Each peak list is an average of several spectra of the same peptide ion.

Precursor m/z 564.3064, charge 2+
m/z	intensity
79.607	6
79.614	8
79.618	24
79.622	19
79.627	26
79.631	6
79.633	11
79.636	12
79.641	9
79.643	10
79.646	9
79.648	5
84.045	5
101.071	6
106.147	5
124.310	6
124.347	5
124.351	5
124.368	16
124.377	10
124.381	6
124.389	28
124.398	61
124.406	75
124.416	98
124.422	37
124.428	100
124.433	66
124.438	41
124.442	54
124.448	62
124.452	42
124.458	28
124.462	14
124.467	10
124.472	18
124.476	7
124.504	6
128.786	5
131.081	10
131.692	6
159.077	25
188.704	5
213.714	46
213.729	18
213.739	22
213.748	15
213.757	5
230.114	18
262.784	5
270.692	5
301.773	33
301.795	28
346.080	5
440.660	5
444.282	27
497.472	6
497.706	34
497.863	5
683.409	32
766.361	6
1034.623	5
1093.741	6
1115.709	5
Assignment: SAASQPAAPVTK
Chance of being right: 0.90
Modifications: none | Theoretical neutral mass: 1126.5982 Da | Matched intensity: 9% | Bonds covered: 4 of 11 | Protein match: Negative modulator of initiation of replication (seqA, P0AFY8) | Residues: 36-47 | Residues the ladder does not order: S1-A2, S4-Q5, P6-A8, P9-K12
Peak assignments: y7 683.41, y4 444.28, b2 159.08, b3 230.11, a2 131.08, immonium Q 101.07, immonium Q-NH3 84.05

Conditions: Species: Escherichia coli. Fragment ions were generated by HCD.